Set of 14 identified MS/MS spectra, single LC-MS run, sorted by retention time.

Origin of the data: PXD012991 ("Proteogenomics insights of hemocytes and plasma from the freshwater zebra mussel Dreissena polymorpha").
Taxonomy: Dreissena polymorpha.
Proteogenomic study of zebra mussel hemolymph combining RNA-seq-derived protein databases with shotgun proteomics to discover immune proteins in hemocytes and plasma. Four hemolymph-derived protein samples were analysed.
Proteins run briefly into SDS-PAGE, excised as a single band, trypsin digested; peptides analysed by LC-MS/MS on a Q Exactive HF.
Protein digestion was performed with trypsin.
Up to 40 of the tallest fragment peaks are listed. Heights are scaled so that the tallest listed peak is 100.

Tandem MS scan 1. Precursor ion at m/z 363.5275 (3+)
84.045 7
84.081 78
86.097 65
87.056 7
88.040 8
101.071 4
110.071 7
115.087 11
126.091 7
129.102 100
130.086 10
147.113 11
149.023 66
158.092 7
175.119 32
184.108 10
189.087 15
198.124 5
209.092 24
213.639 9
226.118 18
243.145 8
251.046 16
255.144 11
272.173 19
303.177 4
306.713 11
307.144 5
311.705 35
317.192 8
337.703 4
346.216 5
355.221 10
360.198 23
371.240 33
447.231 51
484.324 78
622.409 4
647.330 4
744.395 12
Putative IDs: {"SEKPSLSGQR": "very strong, 99%"}
Ions assigned:
84.081 K-NH3 immonium
86.097 L/I immonium
447.231 y4
175.119 y1
360.198 y3
189.087 a2
744.395 y7
84.045 E-H2O immonium
158.092 y1-NH3
303.177 y2
101.071 Q immonium

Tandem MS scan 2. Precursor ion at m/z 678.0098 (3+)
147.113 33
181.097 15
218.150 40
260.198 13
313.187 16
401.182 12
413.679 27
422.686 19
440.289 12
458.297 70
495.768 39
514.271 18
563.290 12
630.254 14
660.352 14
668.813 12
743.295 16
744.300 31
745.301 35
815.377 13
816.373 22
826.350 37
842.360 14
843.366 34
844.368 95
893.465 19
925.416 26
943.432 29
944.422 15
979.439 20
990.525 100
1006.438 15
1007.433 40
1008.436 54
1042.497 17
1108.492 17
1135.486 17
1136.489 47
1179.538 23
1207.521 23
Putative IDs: {"M(ox)ATHTQGTVVPSKPFSAEK": "strong, 90%"}
Ions assigned:
990.525 y9
844.368 b8
495.768 y9++
826.350 b8-H2O
147.113 y1
943.432 b9
413.679 b8-H2O++
925.416 b9-H2O
816.373 a8
893.465 y8
422.686 b8++
1042.497 b10
313.187 int PSK
563.290 y5-H2O

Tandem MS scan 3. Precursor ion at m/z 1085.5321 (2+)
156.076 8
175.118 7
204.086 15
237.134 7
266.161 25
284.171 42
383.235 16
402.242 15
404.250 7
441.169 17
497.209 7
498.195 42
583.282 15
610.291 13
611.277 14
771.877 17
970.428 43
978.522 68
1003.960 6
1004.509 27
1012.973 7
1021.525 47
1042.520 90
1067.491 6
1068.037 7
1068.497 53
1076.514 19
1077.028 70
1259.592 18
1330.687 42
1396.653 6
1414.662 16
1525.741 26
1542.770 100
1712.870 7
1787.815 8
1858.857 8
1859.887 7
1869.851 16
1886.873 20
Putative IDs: {"QSNQGIPDAQTNRDYVVHK": "strong, 90%"}
Ions assigned:
1542.770 y13
1077.028 prec-NH3++
1021.525 y18++
284.171 y2
498.195 b5-NH3
1330.687 y11
1525.741 y13-NH3
266.161 y2-H2O
1886.873 b17
1076.514 prec-H2O++
771.877 y13++
441.169 b4-NH3
383.235 y3
1869.851 b17-NH3
611.277 b6-NH3
610.291 b6-H2O
1787.815 b16
1012.973 y18-NH3++
1712.870 y15
237.134 int VH
497.209 b5-H2O
1003.960 b18-NH3++

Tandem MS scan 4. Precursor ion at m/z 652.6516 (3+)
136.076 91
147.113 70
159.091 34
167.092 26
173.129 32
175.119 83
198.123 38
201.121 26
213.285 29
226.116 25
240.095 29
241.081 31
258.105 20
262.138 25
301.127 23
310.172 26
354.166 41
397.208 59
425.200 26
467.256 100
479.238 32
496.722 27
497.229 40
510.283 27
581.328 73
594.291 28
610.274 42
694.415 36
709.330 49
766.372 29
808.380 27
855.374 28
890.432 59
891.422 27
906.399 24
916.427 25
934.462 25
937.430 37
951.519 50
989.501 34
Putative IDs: {"KKEEDEFIEVDQQYR": "strong, 90%"}
Ions assigned:
136.076 Y immonium
175.119 y1
709.330 y5
937.430 y7
594.291 y4
808.380 y6
891.422 b14++

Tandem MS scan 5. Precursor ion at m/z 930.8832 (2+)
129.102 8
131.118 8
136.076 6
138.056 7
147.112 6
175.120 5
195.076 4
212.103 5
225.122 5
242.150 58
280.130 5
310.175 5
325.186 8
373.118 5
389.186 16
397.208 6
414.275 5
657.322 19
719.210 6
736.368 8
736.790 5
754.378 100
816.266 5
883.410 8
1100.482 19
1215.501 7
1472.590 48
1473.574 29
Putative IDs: {"LQM(ox)PC(cam)DGC(cam)EPPYSYK": "very strong, 99%"}
Ions assigned:
754.378 y6
242.150 b2
1472.590 y12
1100.482 y9
657.322 y5
389.186 b3
736.368 y6-H2O
325.186 b3-CH4SO
129.102 y1-H2O
883.410 y7
1215.501 y10
136.076 Y immonium
719.210 int PC(cam)DGC(cam)E
147.112 y1
397.208 y3
310.175 y2
736.790 y12++
373.118 int PC(cam)D
225.122 b2-NH3

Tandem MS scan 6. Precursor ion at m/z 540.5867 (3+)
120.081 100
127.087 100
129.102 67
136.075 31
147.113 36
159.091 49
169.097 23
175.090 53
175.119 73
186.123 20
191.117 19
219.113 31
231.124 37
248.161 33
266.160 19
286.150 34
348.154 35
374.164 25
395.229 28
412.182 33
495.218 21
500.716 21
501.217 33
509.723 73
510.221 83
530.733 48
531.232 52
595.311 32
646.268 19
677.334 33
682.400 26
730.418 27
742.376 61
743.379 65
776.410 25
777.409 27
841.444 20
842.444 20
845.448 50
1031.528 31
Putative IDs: {"AMEEGAWDEANRLK": "strong, 90%"}
Ions assigned:
129.102 y1-H2O
175.090 a2
845.448 y7
159.091 W immonium
147.113 y1
1031.528 y8
730.418 y6
Likely interfering peptide: KHPAENVVFAEFTK, 3+, precursor 539.62. Ions: y2 248.161, b2 266.160, y3 395.229, y5 595.311, b6 677.334, y6 742.376, b7 776.410, y7 841.444

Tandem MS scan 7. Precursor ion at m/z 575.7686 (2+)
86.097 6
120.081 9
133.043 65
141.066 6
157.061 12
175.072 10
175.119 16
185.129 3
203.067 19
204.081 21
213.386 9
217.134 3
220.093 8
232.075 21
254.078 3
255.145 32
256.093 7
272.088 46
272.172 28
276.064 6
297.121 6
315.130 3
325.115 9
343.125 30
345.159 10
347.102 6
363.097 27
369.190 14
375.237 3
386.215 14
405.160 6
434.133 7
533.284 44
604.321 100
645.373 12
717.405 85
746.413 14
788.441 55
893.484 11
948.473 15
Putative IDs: {"SDC(cam)ALAFNPR": "very strong, 99%"}
Ions assigned:
604.321 y5
717.405 y6
133.043 C(cam) immonium
788.441 y7
533.284 y4
255.145 y2-NH3
272.172 y2
363.097 b3
232.075 int C(cam)A
204.081 int C(cam)A-CO
203.067 b2
175.119 y1
948.473 y8
386.215 y3
369.190 y3-NH3
345.159 int C(cam)AL
175.072 a2
120.081 F immonium
434.133 b4
86.097 L/I immonium
347.102 int DC(cam)A
276.064 int DC(cam)
185.129 int AL

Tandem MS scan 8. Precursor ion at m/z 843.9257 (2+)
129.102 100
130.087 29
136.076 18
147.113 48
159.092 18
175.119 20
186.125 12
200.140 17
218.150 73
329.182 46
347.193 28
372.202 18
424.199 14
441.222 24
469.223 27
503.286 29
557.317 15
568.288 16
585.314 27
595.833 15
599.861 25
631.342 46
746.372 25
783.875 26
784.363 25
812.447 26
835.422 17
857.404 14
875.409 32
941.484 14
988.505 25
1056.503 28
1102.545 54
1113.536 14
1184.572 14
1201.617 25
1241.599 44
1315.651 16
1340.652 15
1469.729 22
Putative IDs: {"KGWNVNIEDGAGVEAK": "very strong, 99%"}
Ions assigned:
129.102 y1-H2O
218.150 y2
1102.545 y11
147.113 y1
329.182 y3-H2O
631.342 y7
1241.599 b12
875.409 y9
503.286 y5
130.087 y1-NH3
347.193 y3
1056.503 b9
585.314 b5
469.223 b4-NH3
812.447 b7
1201.617 y12
988.505 y10
746.372 y8
1469.729 b14
159.092 W immonium
372.202 b3
200.140 y2-H2O
835.422 prec-NH3++
568.288 b5-NH3
1315.651 y13
1340.652 b13
557.317 a5
1113.536 b10
941.484 b8
1184.572 b11
857.404 y9-H2O
186.125 b2

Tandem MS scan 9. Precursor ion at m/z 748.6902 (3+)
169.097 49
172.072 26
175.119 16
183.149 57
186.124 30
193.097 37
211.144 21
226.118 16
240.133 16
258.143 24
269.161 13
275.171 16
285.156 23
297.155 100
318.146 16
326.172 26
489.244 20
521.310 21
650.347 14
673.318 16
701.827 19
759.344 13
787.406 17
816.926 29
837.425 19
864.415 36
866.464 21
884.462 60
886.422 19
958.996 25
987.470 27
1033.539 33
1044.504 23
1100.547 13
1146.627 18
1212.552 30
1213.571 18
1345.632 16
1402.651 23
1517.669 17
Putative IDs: {"GYPAQPIDGPGFC(cam)PHEFVQK": "very strong, 99%"}
Ions assigned:
297.155 int PAQ
884.462 y7
193.097 a2
864.415 y15++
326.172 int PID
258.143 y2-NH3
1402.651 y12
1044.504 y8
521.310 y4
866.464 y7-H2O
701.827 y12++
1517.669 y13
787.406 y6
673.318 y11++
318.146 b3
275.171 y2
1345.632 y11
650.347 y5
759.344 y13++

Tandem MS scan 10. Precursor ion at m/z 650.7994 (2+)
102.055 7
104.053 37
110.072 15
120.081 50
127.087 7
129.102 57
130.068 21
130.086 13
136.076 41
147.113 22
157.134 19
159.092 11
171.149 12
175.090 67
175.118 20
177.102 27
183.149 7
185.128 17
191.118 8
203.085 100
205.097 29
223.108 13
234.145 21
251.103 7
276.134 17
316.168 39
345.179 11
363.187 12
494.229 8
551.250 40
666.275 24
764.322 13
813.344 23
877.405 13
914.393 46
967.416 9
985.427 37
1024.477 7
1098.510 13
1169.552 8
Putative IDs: {"MALATFDGMESK": "very strong, 99%"}
Ions assigned:
203.085 b2
175.090 a2
129.102 y1-H2O
120.081 F immonium
914.393 y8
551.250 y5
316.168 b3
985.427 y9
104.053 M immonium
666.275 y6
813.344 y7
147.113 y1
234.145 y2
157.134 int AL-CO
185.128 int AL
1098.510 y10
130.086 y1-NH3
363.187 y3
345.179 y3-H2O
967.416 y9-H2O
1169.552 y11
494.229 y4
102.055 E immonium
Likely interfering peptide: GFAFLDYDSHK, 2+, precursor 650.30. Ions: b2 205.097, b3 276.134, y6 764.322, y7 877.405, y8 1024.477

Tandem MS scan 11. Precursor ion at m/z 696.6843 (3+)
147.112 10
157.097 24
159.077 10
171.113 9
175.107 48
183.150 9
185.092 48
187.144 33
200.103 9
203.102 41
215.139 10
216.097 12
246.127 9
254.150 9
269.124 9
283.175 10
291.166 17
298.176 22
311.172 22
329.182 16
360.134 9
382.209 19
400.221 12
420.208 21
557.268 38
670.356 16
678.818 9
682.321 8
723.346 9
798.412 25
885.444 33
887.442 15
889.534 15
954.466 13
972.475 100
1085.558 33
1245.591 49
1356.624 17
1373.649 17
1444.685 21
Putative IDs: {"TTLGGTLAQC(cam)ISSGALHEGSK": "very strong, 99%"}
Ions assigned:
972.475 y10
1245.591 y12
175.107 a2
185.092 b2-H2O
203.102 b2
557.268 y5
1085.558 y11
187.144 int TL-CO
885.444 y9
798.412 y8
298.176 b3-H2O
1444.685 y14
420.208 y4
291.166 y3
1373.649 y13
1356.624 y13-NH3
329.182 int TLGG
670.356 y6
954.466 y10-H2O
216.097 int GGT
147.112 y1
215.139 int TL
159.077 int GT
678.818 y13-NH3++
171.113 int LG
360.134 int AQC(cam)
200.103 int AQ

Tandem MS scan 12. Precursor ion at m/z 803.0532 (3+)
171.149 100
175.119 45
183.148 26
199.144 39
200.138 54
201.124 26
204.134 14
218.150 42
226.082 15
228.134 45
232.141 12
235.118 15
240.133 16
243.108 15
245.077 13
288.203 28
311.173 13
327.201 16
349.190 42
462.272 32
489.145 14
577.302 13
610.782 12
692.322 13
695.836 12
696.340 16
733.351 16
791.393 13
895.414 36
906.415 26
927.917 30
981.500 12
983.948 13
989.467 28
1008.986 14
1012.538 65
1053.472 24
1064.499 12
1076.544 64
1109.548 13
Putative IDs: {"VVQNIDEEDLAKM(ox)DVDDIMAK": "very strong, 99%"}
Ions assigned:
171.149 a2
200.138 y2-H2O
349.190 y3
218.150 y2
199.144 b2
462.272 y4
906.415 y8
201.124 y2-NH3
1053.472 y9
327.201 b3
489.145 int DEED
791.393 y7
692.322 y6
577.302 y5
983.948 y17++

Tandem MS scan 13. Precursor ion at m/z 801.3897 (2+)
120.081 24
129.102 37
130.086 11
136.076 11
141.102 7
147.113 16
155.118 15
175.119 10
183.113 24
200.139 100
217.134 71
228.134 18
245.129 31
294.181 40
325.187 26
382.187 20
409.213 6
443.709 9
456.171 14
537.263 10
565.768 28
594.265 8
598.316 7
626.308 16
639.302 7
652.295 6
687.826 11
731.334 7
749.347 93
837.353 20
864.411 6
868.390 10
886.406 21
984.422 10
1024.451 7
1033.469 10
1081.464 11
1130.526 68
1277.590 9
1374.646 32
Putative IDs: {"NLPFPFHPDQDFK": "very strong, 99%"}
Ions assigned:
200.139 a2
749.347 y6
217.134 int PF-CO
1130.526 y9
294.181 y2
129.102 y1-H2O
1374.646 y11
245.129 int PF
565.768 y9++
325.187 b3
120.081 F immonium
886.406 y7
382.187 int PFH
228.134 b2
147.113 y1
626.308 int PFPFH
456.171 int PDQD
130.086 y1-NH3
687.826 y11++
537.263 y4
868.390 y7-H2O
1033.469 y8
1277.590 y10
443.709 y7++
594.265 int PFHPD
639.302 y10++
731.334 y6-H2O
409.213 y3
652.295 y5

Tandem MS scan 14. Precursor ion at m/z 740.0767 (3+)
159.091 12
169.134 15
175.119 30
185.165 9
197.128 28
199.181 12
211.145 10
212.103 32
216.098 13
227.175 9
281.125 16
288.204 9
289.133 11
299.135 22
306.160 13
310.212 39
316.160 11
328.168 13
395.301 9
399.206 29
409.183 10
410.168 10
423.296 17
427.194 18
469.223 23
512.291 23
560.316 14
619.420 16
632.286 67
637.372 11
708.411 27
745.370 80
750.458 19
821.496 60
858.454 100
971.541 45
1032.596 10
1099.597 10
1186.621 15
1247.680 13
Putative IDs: {"IPVLPVMAPNSQLLLYYMR": "very strong, 98%"}
Ions assigned:
858.454 y6
745.370 y5
632.286 y4
821.496 b8
971.541 y7
310.212 b3
212.103 int PN
175.119 y1
399.206 int PVMA
197.128 int PV
469.223 y3
299.135 int PNS
750.458 b7
427.194 int PNSQ
423.296 b4
281.125 int PNS-H2O
619.420 b6
1186.621 y9
169.134 int PV-CO
328.168 int PVM
1247.680 b12
216.098 int SQ
306.160 y2
199.181 int LL-CO
289.133 y2-NH3
637.372 int PVLPVM
1099.597 y8
1032.596 b10
211.145 b2
395.301 a4
227.175 int LL